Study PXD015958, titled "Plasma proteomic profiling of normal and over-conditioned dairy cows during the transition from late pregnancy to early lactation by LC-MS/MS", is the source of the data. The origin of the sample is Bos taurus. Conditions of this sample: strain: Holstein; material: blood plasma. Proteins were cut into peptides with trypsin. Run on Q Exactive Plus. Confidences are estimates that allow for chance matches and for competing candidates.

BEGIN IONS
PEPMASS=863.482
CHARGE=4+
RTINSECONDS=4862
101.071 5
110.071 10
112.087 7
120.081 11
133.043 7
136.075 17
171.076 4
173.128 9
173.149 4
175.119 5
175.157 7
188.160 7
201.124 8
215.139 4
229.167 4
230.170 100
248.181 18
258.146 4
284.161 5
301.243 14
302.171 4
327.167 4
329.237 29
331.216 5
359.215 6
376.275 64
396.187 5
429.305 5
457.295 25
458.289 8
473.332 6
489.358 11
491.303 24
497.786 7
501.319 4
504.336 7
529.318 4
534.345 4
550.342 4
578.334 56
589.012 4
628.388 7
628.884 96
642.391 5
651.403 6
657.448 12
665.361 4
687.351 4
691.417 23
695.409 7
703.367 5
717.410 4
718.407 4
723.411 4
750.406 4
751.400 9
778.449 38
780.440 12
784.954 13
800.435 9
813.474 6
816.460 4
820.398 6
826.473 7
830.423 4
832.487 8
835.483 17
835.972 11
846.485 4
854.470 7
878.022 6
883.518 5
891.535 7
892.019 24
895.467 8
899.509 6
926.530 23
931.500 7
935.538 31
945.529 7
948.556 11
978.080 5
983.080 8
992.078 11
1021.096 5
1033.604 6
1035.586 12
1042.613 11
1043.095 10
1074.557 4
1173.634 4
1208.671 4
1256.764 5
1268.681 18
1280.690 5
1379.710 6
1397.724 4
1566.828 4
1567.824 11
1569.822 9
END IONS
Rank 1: not identified
Observed mass: 3449.899 Da